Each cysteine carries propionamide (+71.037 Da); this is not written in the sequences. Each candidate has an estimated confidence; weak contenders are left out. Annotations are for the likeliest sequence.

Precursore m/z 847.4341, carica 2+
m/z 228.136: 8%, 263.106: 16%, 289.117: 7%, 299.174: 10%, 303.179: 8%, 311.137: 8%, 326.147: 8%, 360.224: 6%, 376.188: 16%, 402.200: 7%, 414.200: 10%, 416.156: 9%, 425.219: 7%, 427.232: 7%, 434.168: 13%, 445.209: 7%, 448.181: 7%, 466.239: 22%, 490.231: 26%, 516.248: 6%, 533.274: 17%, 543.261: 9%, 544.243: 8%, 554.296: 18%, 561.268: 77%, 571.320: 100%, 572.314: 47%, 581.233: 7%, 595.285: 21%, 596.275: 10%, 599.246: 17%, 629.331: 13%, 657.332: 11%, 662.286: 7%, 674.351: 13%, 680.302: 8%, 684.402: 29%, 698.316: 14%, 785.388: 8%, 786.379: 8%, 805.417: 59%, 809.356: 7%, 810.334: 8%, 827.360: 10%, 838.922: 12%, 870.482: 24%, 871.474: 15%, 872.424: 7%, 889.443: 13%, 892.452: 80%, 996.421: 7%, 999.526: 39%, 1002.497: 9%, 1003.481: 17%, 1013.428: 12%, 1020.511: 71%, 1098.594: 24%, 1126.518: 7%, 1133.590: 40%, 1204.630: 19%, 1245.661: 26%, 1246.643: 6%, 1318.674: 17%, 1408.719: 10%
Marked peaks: y2 +QR = 303.179, y3 +Y = 466.239, y4 +E = 595.285, y6 +PI = 805.417, y7 +S = 892.452, y8 +Q = 1020.511, y9 +L = 1133.590, y10 +A = 1204.630, y11 +N = 1318.674, b2 +DF = 263.106, b3 +L = 376.188, b4 +N = 490.231, b5 +A = 561.268, b6 +L = 674.351, b8 +QS = 889.443, y8-H2O = 1002.497, y8-NH3 = 1003.481, b5-H2O = 543.261, b5-NH3 = 544.243, b6-NH3 = 657.332, b7-NH3 = 785.388, b8-NH3 = 872.424, a5 = 533.274, p-NH3++ = 838.922, internal-LN = 228.136, internal-LNA = 299.174, internal-NALQ = 427.232
Proposed peptides:
1. DFLNALQSPIEYQR | 99%
PTMs: none; Bonds covered: 10 of 13; Order taken from the database: D1-F2, P9-I10, Q13-R14

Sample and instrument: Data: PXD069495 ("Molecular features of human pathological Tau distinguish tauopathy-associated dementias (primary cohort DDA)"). Species: Homo sapiens. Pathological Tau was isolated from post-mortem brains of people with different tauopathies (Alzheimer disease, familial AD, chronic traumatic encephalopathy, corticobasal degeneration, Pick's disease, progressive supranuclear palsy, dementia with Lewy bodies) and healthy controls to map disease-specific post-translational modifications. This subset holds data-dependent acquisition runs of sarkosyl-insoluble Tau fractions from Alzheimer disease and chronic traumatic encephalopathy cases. Digestion protease: trypsin. The instrument in this experiment was timsTOF Pro.